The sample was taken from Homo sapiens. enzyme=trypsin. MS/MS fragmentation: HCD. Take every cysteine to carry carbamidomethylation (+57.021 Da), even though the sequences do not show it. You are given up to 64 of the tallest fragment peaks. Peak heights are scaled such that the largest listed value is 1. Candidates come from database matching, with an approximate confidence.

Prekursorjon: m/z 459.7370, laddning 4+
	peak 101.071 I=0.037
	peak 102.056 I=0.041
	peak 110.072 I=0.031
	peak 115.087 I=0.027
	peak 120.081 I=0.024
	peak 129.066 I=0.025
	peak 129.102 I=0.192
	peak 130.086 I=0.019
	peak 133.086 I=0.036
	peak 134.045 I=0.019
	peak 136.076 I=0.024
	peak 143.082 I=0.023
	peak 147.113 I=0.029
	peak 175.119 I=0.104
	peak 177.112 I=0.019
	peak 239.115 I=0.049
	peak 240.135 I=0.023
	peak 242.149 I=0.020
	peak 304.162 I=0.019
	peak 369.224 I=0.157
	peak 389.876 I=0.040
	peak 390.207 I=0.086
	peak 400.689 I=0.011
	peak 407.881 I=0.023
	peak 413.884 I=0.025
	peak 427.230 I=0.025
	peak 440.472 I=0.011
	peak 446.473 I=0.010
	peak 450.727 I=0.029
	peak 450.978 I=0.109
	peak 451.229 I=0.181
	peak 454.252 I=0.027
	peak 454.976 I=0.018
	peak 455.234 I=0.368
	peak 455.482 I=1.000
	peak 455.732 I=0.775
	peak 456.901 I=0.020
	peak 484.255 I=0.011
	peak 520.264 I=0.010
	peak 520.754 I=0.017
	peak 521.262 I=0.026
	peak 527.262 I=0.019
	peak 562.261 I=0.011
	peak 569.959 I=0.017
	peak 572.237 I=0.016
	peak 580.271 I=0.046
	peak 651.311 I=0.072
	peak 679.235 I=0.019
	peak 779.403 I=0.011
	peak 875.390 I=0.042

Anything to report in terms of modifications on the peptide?
Negative.

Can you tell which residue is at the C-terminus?
That is arginine (R).

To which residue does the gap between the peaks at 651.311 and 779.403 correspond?
The spacing of 128.092 matches lysine (K), whose residue mass is 128.095.

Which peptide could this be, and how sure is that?
1. QKREEEEKKAEFER (99%)

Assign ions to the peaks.
- 101.071: a1
- 102.056: immonium E
- 120.081: b2-H2O(2+)
- 175.119: y1
- 240.135: b2-NH3
- 304.162: y2
- 390.207: y6(2+)
- 451.229: y3
- 454.252: y7(2+)
- 455.234: p-H2O(4+)
- 455.482: p-NH3(4+)
- 455.732: p-NH3(4+) M+1
- 520.264: b8-H2O(2+)
- 520.754: b8-NH3(2+)
- 527.262: y12(3+)
- 562.261: y4-H2O
- 569.959: y13(3+)
- 580.271: y4
- 651.311: y5
- 779.403: y6

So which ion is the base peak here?
Assignment for m/z 455.482: p-NH3(4+), i.e. the whole peptide after loss of ammonia.

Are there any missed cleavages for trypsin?
Cleavage was missed after K2, R3, K8 and K9, for a total of 4.